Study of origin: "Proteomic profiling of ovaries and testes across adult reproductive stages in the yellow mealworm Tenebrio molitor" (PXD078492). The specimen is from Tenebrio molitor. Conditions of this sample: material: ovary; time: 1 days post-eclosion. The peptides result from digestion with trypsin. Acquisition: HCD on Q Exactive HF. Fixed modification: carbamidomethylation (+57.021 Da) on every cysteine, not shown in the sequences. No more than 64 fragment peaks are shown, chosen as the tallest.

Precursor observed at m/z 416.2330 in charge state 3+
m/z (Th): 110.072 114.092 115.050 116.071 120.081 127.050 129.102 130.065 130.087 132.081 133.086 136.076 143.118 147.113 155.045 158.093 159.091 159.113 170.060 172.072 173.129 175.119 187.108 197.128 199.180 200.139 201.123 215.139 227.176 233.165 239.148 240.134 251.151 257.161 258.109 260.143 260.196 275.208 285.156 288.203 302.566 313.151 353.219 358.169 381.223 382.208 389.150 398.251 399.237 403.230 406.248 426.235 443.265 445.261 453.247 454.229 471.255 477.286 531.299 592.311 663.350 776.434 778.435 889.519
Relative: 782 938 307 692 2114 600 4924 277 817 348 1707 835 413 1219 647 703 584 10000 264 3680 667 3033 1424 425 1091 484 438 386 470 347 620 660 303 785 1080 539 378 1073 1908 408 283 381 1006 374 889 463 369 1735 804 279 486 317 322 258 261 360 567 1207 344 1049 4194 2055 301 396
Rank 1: SVGNLIADAMKK (99%)
Mods: none
Formula: C53H95N15O17S
Calculated mass: 1245.6751 Da
Bond coverage: 9 of 11
Protein match: Heat shock protein 60 (GEV33_000343, A0A8J6HYM6)
Species: Tenebrio molitor
Observed mass: 1245.677 Da
Residues whose order the peaks leave open: S1-V2, G3-N4
Annotation: a2 159.113, y1-H2O 129.102, y6 663.350, y7 776.434, GNL internal 285.156, b2 187.108, y1 147.113, y4 477.286, ADA internal 258.109, y2 275.208, y5 592.311, y1-NH3 130.087, y4(2+) 239.148, b5 471.255, y3 406.248, y8 889.519, b4 358.169, ADAM internal 389.150, b5-NH3 454.229, a5 443.265, b5-H2O 453.247, y8(2+) 445.261